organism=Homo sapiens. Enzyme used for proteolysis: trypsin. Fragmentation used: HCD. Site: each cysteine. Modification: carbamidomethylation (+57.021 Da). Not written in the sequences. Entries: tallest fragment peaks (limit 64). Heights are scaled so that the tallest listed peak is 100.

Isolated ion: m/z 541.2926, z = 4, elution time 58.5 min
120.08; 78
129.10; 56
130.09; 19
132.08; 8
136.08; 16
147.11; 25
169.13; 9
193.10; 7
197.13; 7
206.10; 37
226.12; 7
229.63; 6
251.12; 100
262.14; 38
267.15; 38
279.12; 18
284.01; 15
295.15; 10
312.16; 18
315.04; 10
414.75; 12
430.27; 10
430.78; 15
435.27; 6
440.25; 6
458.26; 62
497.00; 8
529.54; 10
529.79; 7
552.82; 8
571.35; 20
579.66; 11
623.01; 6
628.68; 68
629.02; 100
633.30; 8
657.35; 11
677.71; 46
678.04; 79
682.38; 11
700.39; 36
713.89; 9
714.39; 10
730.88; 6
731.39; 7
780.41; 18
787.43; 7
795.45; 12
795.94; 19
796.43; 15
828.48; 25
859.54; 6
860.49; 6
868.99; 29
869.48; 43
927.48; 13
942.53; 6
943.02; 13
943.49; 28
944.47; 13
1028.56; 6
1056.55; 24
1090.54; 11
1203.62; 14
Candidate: MFFFSRLEYLKELPVDK (secure)
Mods: none
Elemental formula: C104H156N22O26S
Explained intensity: 72%
Bond coverage: 11 of 16
Protein match: rRNA methyltransferase 3, mitochondrial (MRM3, Q9HC36)
Position in protein: 143-159
Protein's organism: Homo sapiens
Measured neutral mass: 2161.141 Da
Order taken from the database: S5-E8, Y9-L10, P14-V15
Identified fragments:
y(15)^3 iso1: 629.02
a(2): 251.12
y(16)^3 iso1: 678.04
imm(F): 120.08
y(15)^3: 628.68
y(4): 458.26
y(1)-H2O: 129.10
y(16)^3: 677.71
y(14)^2 iso1: 869.48
y(2): 262.14
internal FF-CO: 267.15
y(6): 700.39
y(14)^2: 868.99
y(1): 147.11
y(7): 828.48
y(5): 571.35
y(1)-NH3: 130.09
internal PVD: 312.16
b(2): 279.12
imm(Y): 136.08
y(13)^2: 795.45
y(7)^2: 414.75
y(6)-H2O: 682.38
y(14)^3: 579.66
internal FF: 295.15
internal PV-CO: 169.13
y(9)^2: 552.82
internal PV: 197.13
y(4)-H2O: 440.25
y(4)^2: 229.63